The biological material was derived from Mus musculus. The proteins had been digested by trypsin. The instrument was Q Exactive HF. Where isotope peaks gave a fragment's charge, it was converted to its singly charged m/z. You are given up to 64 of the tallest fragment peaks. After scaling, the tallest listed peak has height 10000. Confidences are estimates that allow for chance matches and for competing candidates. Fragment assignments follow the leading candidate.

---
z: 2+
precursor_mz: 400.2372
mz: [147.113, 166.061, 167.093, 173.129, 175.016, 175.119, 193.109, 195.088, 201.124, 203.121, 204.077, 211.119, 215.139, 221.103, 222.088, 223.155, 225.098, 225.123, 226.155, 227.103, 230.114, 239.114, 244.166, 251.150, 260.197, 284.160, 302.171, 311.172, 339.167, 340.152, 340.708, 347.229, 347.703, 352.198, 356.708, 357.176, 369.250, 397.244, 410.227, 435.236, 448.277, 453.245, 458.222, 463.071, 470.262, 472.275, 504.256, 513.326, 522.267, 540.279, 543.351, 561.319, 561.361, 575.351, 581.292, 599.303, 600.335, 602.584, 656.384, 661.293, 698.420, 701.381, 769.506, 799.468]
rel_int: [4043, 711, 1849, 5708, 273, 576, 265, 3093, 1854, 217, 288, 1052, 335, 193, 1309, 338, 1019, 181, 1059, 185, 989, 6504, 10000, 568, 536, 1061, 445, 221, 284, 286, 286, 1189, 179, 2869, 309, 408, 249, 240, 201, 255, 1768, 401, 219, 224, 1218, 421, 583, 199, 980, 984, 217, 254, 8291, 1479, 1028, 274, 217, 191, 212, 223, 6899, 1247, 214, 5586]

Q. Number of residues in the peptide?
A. It contains 7 residues.

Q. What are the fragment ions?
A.
y(1) +K: 147.113
y(2) +L: 260.197
y(3) +S: 347.229
y(4) +T: 448.277
y(5) +L: 561.361
y(6) +H: 698.420
b(2) +TH: 239.114
b(3) +L: 352.198
b(4) +T: 453.245
b(5) +S: 540.279
y(5)-H2O: 543.351
y(6)-H2O^2: 340.708
b(2)-H2O: 221.103
b(4)-H2O: 435.236
b(5)-H2O: 522.267
a(2): 211.119
p: 799.468
internal SL-CO: 173.129
internal SL: 201.124
internal LT: 215.139
internal HL-CO: 223.155
internal HL: 251.150
internal LTS-H2O: 284.160
internal LTS: 302.171

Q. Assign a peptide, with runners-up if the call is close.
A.
#1 THLTSLK, firm, 99%

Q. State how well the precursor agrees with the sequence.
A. From the calculated m/z, 400.2373, an error of -0.1 ppm follows.

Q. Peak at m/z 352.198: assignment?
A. The peak at m/z 352.198 is assigned to b(3), which represents the first 3 residues (THL), charge 1+.

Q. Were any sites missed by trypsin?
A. No missed sites.

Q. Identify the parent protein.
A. Translin (Tsn, Q62348), residues 70 to 76.